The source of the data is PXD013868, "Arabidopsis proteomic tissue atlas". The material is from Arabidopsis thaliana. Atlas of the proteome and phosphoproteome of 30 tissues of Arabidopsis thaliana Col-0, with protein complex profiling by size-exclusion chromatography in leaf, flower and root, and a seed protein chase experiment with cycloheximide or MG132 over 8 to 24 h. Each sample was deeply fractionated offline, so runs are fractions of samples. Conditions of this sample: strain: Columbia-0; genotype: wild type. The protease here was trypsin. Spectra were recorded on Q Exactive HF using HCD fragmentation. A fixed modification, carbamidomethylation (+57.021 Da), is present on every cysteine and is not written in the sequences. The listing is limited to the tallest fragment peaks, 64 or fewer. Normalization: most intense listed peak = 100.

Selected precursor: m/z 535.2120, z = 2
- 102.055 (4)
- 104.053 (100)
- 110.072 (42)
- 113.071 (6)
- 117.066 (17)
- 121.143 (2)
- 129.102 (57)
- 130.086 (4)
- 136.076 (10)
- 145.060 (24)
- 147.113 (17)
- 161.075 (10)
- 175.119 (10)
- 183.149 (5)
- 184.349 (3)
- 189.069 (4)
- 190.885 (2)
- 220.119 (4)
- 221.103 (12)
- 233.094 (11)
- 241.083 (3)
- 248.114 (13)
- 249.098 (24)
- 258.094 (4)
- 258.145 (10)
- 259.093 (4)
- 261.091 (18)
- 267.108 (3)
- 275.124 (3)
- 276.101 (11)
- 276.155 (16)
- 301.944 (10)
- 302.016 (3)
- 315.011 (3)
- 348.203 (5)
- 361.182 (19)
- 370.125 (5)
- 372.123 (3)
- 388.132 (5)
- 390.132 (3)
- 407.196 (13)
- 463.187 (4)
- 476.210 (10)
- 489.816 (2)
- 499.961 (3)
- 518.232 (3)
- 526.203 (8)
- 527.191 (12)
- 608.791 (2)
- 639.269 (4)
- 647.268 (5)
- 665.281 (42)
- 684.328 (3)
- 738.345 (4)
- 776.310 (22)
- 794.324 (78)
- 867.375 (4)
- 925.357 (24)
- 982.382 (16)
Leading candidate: SGMEEEMEK
Confidence: 0.99
Mods: none
Chemical formula: C41H68N10O19S2
Calculated mass: 1068.4104 Da
Precursor error: -0.9 ppm
Intensity explained: 71%
Bond coverage: 7 of 8
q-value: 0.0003
Observed mass: 1068.409 Da
Annotation:
* 147.113 = y1
* 276.155 = y2
* 407.196 = y3
* 665.281 = y5
* 794.324 = y6
* 925.357 = y7
* 463.187 = y7^2
* 982.382 = y8
* 145.060 = b2
* 276.101 = b3
* 129.102 = y1-H2O
* 130.086 = y1-NH3
* 258.145 = y2-H2O
* 518.232 = y4-H2O
* 647.268 = y5-H2O
* 776.310 = y6-H2O
* 258.094 = b3-H2O
* 117.066 = a2
* 526.203 = prec-H2O^2
* 161.075 = int. GM-CO
* 189.069 = int. GM
* 233.094 = int. ME-CO
* 241.083 = int. EE-H2O
* 259.093 = int. EE
* 261.091 = int. ME
* 370.125 = int. EEE-H2O
* 372.123 = int. MEE-H2O
* 388.132 = int. EEE
* 390.132 = int. MEE
* 102.055 = imm E
* 104.053 = imm M